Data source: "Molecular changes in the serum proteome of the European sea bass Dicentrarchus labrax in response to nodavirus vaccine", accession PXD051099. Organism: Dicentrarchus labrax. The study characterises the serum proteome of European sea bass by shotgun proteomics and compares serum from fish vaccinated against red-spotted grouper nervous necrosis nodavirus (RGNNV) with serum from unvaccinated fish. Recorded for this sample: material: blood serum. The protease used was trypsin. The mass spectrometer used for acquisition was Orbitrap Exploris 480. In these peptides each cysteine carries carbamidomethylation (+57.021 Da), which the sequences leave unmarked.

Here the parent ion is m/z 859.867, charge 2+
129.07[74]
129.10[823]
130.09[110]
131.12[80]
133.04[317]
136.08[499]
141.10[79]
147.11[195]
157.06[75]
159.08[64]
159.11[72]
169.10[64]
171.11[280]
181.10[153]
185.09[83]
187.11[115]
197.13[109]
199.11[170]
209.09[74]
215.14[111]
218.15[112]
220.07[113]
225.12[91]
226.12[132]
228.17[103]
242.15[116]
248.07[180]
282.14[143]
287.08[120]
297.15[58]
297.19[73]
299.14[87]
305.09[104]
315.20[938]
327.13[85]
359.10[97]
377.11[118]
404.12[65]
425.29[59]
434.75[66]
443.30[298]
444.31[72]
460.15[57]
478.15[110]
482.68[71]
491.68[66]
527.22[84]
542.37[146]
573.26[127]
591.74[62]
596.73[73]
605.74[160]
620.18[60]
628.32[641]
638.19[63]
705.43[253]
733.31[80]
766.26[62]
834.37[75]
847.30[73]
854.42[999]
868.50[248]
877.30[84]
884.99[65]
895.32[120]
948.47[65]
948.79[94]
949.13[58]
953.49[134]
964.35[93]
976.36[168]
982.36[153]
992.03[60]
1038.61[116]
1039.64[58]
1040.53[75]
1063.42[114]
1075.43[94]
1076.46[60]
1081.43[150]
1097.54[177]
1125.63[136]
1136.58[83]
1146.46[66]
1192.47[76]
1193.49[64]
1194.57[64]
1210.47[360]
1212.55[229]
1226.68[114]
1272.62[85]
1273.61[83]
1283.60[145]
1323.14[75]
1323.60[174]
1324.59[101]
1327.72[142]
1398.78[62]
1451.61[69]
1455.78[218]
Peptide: GSCMADGSVPEPPVCR
Estimated probability: 99%
PTMs: only the fixed ones; Monoisotopic mass: 1717.7222 Da; Matched intensity: 19%; Bond coverage: 7 of 15; Protein match: Beta-2-glycoprotein 1 (LOC127354283, A0A8C4HII0); Residues: 188-203; Taxon: Dicentrarchus labrax; Neutral mass: 1717.719 Da; Order not shown by the fragments: G1-C3, A5-D6, P10-E11, P12-R16
Assignments:
133.04,imm(C(cam))
287.08,b3-H2O+
305.09,b3+
628.32,y5+
847.30,b9-H2O+
854.42,y7+
953.49,y8+
1040.53,y9+
1097.54,y10+
1283.60,y12+